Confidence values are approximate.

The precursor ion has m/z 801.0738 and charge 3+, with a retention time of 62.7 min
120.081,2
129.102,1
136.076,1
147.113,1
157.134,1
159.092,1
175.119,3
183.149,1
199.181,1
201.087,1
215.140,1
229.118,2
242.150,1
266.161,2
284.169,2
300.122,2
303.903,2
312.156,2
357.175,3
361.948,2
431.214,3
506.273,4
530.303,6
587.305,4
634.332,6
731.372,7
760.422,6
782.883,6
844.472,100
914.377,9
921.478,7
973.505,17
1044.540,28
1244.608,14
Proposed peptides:
* LATDLDNSWEVLAEPIQTVMR: fairly confident
Mods: none; Formula: C105H169N27O35S; Precursor error: +0.0 ppm; Explained intensity: 65%; Bonds covered: 6 of 20; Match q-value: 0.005; Neutral mass: 2400.200 Da; Order not fixed by the main ion series: L1-L12, P15-I16, T18-M20
Fragment assignments:
120.081,2 [?]
129.102,1 [?]
136.076,1 [?]
147.113,1 [?]
157.134,1 [a2]
159.092,1 [immonium W]
175.119,3 [y1]
183.149,1 [?]
199.181,1 [?]
201.087,1 [internal AE]
215.140,1 [?]
229.118,2 [internal DL]
242.150,1 [internal IQ]
266.161,2 [?]
284.169,2 [?]
300.122,2 [?]
303.903,2 [?]
312.156,2 [?]
357.175,3 [?]
361.948,2 [?]
431.214,3 [?]
506.273,4 [y4]
530.303,6 [?]
587.305,4 [?]
634.332,6 [y5]
731.372,7 [?]
760.422,6 [?]
782.883,6 [?]
844.472,100 [y7]
914.377,9 [?]
921.478,7 [?]
973.505,17 [y8]
1044.540,28 [y9]
1244.608,14 [?]

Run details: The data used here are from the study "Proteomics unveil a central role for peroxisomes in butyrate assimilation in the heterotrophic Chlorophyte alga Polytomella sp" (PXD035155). Sample organism: Polytomella sp. SAG 198.80. The digestion used trypsin. Acquisition instrument: Q Exactive HF.